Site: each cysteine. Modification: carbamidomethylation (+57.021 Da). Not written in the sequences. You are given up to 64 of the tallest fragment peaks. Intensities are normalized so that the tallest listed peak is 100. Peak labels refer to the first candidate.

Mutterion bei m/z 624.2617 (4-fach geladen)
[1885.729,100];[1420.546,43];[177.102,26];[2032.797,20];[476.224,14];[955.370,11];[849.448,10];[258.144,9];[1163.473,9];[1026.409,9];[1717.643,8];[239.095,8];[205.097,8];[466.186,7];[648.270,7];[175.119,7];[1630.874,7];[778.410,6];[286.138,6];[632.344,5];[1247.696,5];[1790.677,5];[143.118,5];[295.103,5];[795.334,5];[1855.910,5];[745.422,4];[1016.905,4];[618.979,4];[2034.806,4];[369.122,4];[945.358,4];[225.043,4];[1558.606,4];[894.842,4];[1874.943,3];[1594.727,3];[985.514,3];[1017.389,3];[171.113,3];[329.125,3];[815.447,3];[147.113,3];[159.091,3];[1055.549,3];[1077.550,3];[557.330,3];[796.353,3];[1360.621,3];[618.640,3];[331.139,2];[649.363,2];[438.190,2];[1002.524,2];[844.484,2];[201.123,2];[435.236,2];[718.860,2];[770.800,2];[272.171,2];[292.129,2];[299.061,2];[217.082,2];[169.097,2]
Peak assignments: 175.119 -> y1, 476.224 -> y3, 648.270 -> y5, 795.334 -> y6, 955.370 -> y7, 1026.409 -> y8, 1163.473 -> y9, 1420.546 -> y11, 1717.643 -> y13, 894.842 -> y14++, 1885.729 -> y15, 2032.797 -> y16, 1016.905 -> y16++, 205.097 -> b2, 292.129 -> b3, 770.800 -> y12-NH3++, 331.139 -> b4-H2O, 177.102 -> a2, 143.118 -> GI-CO internal, 169.097 -> PA internal, 171.113 -> GI internal, 258.144 -> SGI internal, 329.125 -> PAC internal, 466.186 -> PACH internal, 159.091 -> imm. W
Top candidate: GFSGIFPACHPCHACFGDWDR
Assignment confidence: 99%
PTMs: only the fixed ones
Calculated mass: 2493.0201 Da
Precursor mass error: -1.0 ppm
Matched intensity: 68%
Organism: Homo sapiens
Precursor neutral mass: 2493.018 Da

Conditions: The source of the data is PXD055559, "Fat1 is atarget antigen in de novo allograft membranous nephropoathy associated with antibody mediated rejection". The sample was taken from Homo sapiens. Sample details: material: kidney allograft glomeruli (laser-microdissected, FFPE). Protease: trypsin. Instrument = Q Exactive.